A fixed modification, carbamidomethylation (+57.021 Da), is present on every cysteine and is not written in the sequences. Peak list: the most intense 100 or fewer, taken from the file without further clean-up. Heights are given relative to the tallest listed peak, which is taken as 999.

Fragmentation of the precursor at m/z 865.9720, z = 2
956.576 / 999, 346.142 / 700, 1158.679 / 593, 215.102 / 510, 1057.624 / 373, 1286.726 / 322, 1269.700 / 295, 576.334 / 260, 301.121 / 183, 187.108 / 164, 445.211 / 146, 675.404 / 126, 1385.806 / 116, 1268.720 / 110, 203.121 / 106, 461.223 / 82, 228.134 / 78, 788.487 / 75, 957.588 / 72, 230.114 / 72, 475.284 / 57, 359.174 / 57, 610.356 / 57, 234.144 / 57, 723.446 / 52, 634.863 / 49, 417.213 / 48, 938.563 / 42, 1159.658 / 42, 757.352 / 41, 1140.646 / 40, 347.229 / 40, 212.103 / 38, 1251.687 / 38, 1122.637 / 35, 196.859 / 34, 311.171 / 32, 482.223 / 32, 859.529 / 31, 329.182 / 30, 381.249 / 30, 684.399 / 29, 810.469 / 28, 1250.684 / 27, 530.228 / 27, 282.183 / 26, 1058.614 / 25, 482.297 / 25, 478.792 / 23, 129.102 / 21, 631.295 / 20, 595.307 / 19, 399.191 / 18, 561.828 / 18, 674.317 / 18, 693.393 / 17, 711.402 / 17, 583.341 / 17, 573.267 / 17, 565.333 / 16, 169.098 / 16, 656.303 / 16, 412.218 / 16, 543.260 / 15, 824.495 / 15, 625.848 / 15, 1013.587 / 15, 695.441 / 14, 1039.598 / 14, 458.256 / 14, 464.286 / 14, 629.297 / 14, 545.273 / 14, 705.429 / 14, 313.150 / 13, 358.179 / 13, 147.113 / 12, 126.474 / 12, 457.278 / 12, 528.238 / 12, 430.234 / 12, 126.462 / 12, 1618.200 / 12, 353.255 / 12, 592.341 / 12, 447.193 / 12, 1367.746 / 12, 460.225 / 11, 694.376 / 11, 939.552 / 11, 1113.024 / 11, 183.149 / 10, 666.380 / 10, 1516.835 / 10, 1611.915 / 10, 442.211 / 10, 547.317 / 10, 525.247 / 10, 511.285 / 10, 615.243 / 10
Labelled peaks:
y(1)-H2O+	129.102
y(1)+	147.113
internal-PA	169.098
a(2)+	187.108
internal-QT-H2O	212.103
b(2)+	215.102
internal-VQ	228.134
internal-QT	230.114
y(2)+	234.144
internal-PAL	282.183
internal-VQT-H2O	311.171
internal-VQT	329.182
b(3)+	346.142
y(3)+	347.229
internal-MVQ	359.174
internal-PALV	381.249
a(4)+	417.213
b(4)+	445.211
y(4)-H2O+	457.278
y(4)-NH3+	458.256
internal-MVQT	460.225
y(4)+	475.284
y(9)++	478.792
internal-PALVT	482.297
a(5)+	545.273
b(5)+	573.267
y(5)+	576.334
internal-PALVTQ	610.356
y(12)-H2O++	634.863
b(6)-H2O+	656.303
b(6)+	674.317
y(6)+	675.404
y(13)-H2O++	684.399
b(7)-H2O+	757.352
y(7)+	788.487
y(8)+	859.529
y(9)-H2O+	938.563
y(9)-NH3+	939.552
y(9)+	956.576
y(10)+	1057.624
y(11)+	1158.679
y(12)-H2O+	1268.720
y(12)-NH3+	1269.700
y(12)+	1286.726
y(13)+	1385.806
y(14)+	1516.835
Likeliest peptide: DVMVQTTPALVTQLSK
Conf.: 0.99
Chemical formula: C75H131N19O25S; Monoisotopic mass: 1729.9284 Da; Precursor mass error: +0.6 ppm; Share of listed intensity explained: 81%; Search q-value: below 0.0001; Organism: Sordaria macrospora; Measured neutral mass: 1729.929 Da; Order not fixed by the main ion series: D1-V2

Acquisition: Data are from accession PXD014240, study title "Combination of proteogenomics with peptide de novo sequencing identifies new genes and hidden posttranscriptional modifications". Taxon: Sordaria macrospora. Recorded for this sample: strain: R19027 (wild type); genotype: wild type; genome: PRJNA391581; material: mycelium; time: 7 days; medium: BMM liquid medium; method: trypsin digestion, pH 8. The proteins had been digested by trypsin.